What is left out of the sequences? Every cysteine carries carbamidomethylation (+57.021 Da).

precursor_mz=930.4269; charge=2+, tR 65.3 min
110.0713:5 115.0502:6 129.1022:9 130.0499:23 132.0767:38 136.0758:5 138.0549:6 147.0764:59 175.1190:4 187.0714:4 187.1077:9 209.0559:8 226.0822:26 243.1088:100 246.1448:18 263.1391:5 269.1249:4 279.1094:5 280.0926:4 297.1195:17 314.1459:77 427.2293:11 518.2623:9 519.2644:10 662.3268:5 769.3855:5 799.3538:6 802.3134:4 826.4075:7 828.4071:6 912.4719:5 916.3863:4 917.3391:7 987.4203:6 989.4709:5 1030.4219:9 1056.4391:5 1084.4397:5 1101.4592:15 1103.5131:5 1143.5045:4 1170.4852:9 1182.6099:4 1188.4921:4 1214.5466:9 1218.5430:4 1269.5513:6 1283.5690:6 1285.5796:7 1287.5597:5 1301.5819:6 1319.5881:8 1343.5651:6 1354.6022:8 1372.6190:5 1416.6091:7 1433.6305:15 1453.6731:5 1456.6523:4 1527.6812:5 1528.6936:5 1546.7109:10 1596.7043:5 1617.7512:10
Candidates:
1) NQALNTDNYGHDLASVQ 99%
Calculated mass: 1858.8446 Da; Mass error: -2.9 ppm; Bonds covered: 14 of 16; Protein match: Spectrin alpha chain, non-erythrocytic 1 (SPTAN1, A0A3Q1N827); Protein positions: 1253-1269; Protein's organism: Bos taurus; Observed mass: 1858.839 Da; Termini: one end was not made by the enzyme; Residues the ladder does not order: N1-Q2, H11-D12
Explained peaks: 243.11 = b2, 314.15 = b3, 147.08 = y1, 226.08 = b2-NH3, 130.05 = y1-NH3, 246.14 = y2, 297.12 = b3-NH3, 1433.63 = y13, 427.23 = b4, 1617.75 = y15, 1546.71 = y14, 187.11 = internal SV, 1319.59 = y12, 826.41 = y8, 1416.61 = y13-NH3, 1301.58 = y12-H2O, 799.35 = b15-NH3++, 1343.57 = b12, 1596.70 = b15-H2O, 136.08 = imm(Y), 110.07 = imm(H), 1528.69 = y14-H2O, 769.39 = y7, 989.47 = y9, 1103.51 = y10, 1527.68 = b14, 1218.54 = y11, 1456.65 = b13

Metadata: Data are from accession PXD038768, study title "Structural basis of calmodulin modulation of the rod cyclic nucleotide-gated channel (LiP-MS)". The sample was sourced from Bos taurus. Sample conditions: material: rod outer segment membranes. Protease: trypsin. MS2 spectra: HCD, acquired on Orbitrap Exploris 480.